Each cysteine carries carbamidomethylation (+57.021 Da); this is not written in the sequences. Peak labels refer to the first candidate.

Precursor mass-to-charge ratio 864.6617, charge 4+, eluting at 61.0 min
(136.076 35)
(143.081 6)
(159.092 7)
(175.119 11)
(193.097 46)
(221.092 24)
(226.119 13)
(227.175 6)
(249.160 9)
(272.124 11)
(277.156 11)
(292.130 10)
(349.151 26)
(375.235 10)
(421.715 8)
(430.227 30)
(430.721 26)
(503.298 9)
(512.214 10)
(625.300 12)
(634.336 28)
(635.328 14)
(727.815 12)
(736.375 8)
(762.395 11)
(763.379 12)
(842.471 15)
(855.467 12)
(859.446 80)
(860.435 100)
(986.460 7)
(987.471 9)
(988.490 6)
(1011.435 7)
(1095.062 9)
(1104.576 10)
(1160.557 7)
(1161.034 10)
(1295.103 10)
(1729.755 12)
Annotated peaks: y1+ +R 175.119, y3+ +SL 375.235, y4+ +Q 503.298, y5+ +M 634.336, y6+ +Q[+0.9840] 763.379, y7+ +P 860.435, y7++ 430.721, y8+ +Q 988.490, y18++ 1160.557, y21++ +PGD 1295.103, b2+ +GY 221.092, b3+ +Q 349.151, b4+ +Y 512.214, b5+ +L 625.300, b19++ 1161.034, y7-H2O++ 421.715, a2+ 193.097, int. QP 226.119, int. LL 227.175, int. YL-CO 249.160, int. YL 277.156, int. YQ 292.130, immonium Y 136.076, immonium W 159.092
Likeliest peptide: GYQYLLEPGDFRHWN[+0.9840]EWGAFQPQ[+0.9840]MQSLR
Confidence: weak, 40%
Also possible: GYQYLLEPGDFRHWN[+0.9840]EWGAFQ[+0.9840]PQMQSLR (weak, 40%)
Measured neutral mass: 3454.618 Da

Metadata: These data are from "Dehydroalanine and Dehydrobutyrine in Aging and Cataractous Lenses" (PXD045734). Source organism: Homo sapiens. The proteins were cleaved with trypsin. Acquisition details: instrument Q Exactive, fragmentation HCD.